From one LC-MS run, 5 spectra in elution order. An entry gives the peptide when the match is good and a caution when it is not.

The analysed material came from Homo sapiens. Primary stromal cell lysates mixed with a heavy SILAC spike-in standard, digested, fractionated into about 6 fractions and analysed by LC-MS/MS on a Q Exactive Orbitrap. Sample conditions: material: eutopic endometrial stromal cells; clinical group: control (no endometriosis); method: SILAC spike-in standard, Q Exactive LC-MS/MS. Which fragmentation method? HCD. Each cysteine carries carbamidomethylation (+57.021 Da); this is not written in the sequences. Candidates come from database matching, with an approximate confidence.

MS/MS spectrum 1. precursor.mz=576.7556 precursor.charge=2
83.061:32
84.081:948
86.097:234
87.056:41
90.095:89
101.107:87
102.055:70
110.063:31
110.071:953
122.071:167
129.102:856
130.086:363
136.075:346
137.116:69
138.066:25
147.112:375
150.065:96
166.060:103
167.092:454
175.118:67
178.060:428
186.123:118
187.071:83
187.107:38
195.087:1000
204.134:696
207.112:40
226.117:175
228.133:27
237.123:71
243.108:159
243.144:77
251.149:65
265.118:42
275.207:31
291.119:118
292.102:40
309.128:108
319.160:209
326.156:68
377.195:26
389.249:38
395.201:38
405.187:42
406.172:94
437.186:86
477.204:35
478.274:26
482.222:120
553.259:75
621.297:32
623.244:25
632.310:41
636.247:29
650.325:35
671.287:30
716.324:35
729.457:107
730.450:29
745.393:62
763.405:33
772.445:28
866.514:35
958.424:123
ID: GHNQYAYDGK (prob. 0.99)
Calculated mass: 1151.4996 Da | Intensity explained: 73%
Matched peaks:
m/z 195.087: b2
m/z 110.071: Imm-H
m/z 84.081: Imm-K-NH3
m/z 129.102: y1-H2O
m/z 204.134: y2
m/z 167.092: a2
m/z 147.112: y1
m/z 130.086: y1-NH3
m/z 136.075: Imm-Y
m/z 319.160: y3
m/z 243.108: NQ internal
m/z 958.424: y8
m/z 482.222: y4
m/z 291.119: b3-H2O
m/z 186.123: y2-H2O
m/z 309.128: b3
m/z 406.172: NQY internal
m/z 101.107: Imm-K
m/z 437.186: b4
m/z 553.259: y5
m/z 87.056: Imm-N
m/z 292.102: b3-NH3
m/z 187.107: y2-NH3
m/z 716.324: y6
m/z 477.204: NQYA internal
m/z 671.287: b6

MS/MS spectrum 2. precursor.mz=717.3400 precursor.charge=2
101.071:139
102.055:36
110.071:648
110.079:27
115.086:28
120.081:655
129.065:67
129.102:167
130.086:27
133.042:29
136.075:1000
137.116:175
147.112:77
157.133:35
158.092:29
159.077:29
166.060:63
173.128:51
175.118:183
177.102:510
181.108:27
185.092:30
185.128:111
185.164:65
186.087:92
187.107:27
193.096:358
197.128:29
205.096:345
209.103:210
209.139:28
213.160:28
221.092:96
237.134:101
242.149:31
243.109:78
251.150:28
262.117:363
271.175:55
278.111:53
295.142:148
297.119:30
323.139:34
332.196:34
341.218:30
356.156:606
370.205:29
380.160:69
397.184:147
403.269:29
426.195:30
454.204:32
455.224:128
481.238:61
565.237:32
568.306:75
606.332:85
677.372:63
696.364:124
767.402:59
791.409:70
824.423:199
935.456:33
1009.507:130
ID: GFGYGQGAGALVHAQ[Deamidated] (prob. 0.99)
Calculated mass: 1432.6735 Da | Intensity explained: 77%
Matched peaks:
m/z 136.075: Imm-Y
m/z 120.081: Imm-F
m/z 110.071: Imm-H
m/z 356.156: y3
m/z 177.102: a2
m/z 262.117: b3
m/z 193.096: GY-CO internal
m/z 205.096: b2
m/z 209.103: HA internal
m/z 824.423: y9
m/z 101.071: Imm-Q
m/z 1009.507: y11
m/z 455.224: y4
m/z 696.364: y7
m/z 185.128: AL internal
m/z 237.134: VH internal
m/z 221.092: GY internal
m/z 186.087: GQ internal
m/z 243.109: GQG internal
m/z 568.306: y5
m/z 129.065: GA internal
m/z 185.164: LV-CO internal
m/z 767.402: y8
m/z 278.111: GYG internal
m/z 157.133: AL-CO internal
m/z 935.456: y10-NH3
m/z 242.149: GAL internal
m/z 341.218: GALV internal
m/z 158.092: GQ-CO internal
m/z 213.160: LV internal
m/z 209.139: VH-CO internal
m/z 181.108: HA-CO internal

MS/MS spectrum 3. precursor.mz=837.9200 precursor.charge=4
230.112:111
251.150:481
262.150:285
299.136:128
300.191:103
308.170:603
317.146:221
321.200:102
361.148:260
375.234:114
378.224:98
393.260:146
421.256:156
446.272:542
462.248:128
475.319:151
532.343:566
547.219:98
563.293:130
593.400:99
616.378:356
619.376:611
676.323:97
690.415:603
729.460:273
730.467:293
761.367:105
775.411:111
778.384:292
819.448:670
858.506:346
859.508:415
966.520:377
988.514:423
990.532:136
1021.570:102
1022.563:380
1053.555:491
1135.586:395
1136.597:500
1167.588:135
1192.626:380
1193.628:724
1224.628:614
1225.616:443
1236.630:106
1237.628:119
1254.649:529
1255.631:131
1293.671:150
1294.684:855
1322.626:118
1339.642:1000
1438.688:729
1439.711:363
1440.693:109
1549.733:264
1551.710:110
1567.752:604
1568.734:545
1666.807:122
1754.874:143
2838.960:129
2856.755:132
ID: SFFNSAVQKAAPGSQRYSQTGN[Deamidated]YELAVALSR (prob. 0.45); SFFN[Deamidated]SAVQKAAPGSQRYSQTGNYELAVALSR (prob. 0.20); SFFNSAVQ[Deamidated]KAAPGSQRYSQTGNYELAVALSR (prob. 0.10); SFFNSAVQKAAPGSQ[Deamidated]RYSQTGNYELAVALSR (prob. 0.10)
Matched peaks (top candidate):
m/z 1294.684: y12
m/z 1193.628: y11
m/z 446.272: y4
m/z 1136.597: y10
m/z 1225.616: y23-H2O++
m/z 616.378: y6
m/z 858.506: y8
m/z 262.150: y2
m/z 729.460: y7
m/z 317.146: SQT internal
m/z 299.136: SQT-H2O internal
m/z 375.234: y3
m/z 1021.570: y9

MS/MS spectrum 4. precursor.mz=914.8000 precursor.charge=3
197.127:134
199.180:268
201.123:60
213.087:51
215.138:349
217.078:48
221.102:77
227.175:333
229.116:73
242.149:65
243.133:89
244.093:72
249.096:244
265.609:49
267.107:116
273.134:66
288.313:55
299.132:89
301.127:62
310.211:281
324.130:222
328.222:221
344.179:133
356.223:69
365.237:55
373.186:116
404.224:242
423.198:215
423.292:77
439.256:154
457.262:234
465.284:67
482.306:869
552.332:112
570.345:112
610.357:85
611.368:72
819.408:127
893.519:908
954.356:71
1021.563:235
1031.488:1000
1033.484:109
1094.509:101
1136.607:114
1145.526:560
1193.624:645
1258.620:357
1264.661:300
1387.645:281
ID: GEHVPN[Deamidated]SPFQVTALAGDQPSVQPPLR (prob. 0.55); GEHVPNSPFQ[Deamidated]VTALAGDQPSVQPPLR (prob. 0.30)
Matched peaks (top candidate):
m/z 893.519: y8
m/z 482.306: y4
m/z 1193.624: y11
m/z 1264.661: y12
m/z 1021.563: y9
m/z 324.130: b3
m/z 423.198: b4
m/z 373.186: PFQ internal
m/z 1136.607: y10
m/z 610.357: y5
m/z 244.093: AGD internal
m/z 465.284: y4-NH3
m/z 242.149: LAG internal

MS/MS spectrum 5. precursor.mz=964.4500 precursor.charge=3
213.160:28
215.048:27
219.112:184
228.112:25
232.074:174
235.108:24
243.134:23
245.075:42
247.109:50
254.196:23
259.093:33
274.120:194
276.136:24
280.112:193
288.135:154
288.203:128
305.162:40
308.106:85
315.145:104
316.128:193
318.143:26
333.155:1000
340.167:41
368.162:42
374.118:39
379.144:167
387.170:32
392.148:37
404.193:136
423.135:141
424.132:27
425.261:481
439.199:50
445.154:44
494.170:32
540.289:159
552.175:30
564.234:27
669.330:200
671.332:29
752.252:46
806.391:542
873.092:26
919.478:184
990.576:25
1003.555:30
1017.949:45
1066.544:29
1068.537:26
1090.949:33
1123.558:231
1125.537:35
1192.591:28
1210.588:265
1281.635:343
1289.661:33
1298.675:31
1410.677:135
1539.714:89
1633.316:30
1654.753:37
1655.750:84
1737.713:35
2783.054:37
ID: [Carbamyl]-DVIRNAFACFDEEASGFIHEDHLR (prob. 0.90)
Calculated mass: 2890.3093 Da | Intensity explained: 76%
Matched peaks:
m/z 333.155: NAF internal
m/z 806.391: y6
m/z 425.261: y3
m/z 1281.635: y11
m/z 1210.588: y10
m/z 1123.558: y9
m/z 669.330: y5
m/z 280.112: CF-CO internal
m/z 919.478: y7
m/z 219.112: AF internal
m/z 232.074: AC internal
m/z 379.144: FAC internal
m/z 540.289: y4
m/z 423.135: CFD internal
m/z 404.193: NAFA internal
m/z 1410.677: y12
m/z 288.203: y2
m/z 1539.714: y13
m/z 308.106: CF internal
m/z 445.154: DEEA internal
m/z 245.075: DE internal
m/z 374.118: DEE internal
m/z 1654.753: y14
m/z 392.148: FDE internal
m/z 259.093: EE internal
m/z 494.170: ACFD internal
m/z 552.175: CFDE internal
m/z 1066.544: y8
m/z 1192.591: y10-H2O
m/z 213.160: VI internal